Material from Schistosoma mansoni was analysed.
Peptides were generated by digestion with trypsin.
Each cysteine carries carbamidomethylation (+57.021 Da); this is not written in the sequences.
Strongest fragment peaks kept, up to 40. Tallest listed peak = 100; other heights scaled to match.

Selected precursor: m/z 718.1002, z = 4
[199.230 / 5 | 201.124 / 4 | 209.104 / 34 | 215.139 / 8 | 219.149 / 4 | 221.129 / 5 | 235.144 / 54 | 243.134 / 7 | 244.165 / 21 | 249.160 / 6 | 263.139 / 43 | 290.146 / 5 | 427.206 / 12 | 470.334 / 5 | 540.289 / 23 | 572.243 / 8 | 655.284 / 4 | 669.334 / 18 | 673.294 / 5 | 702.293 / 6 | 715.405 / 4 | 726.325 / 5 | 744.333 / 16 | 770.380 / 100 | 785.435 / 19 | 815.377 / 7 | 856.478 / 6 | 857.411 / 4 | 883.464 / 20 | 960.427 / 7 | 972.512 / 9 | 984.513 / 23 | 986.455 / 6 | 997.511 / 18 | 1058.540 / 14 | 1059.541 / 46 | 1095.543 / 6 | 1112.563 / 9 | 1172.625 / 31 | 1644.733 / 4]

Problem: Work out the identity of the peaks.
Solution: {"b2": 209.104, "int. TI": 215.139, "int. LE": 243.134, "y2": 290.146, "y3": 427.206, "y4": 540.289, "b5": 572.243, "b6-H2O": 655.284, "y5": 669.334, "b6": 673.294, "b7-H2O": 726.325, "b7": 744.333, "y6": 770.380, "b8": 857.411, "y7": 883.464, "y8": 984.513, "b9": 986.455, "y9-NH3": 1095.543, "y9": 1112.563, "b15": 1644.733}

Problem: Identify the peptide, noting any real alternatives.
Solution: HATFDTALESFHTEGIQTITELHDR, probability 0.99

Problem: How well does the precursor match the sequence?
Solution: Referenced to the computed m/z of 718.0992, the error is +1.3 ppm.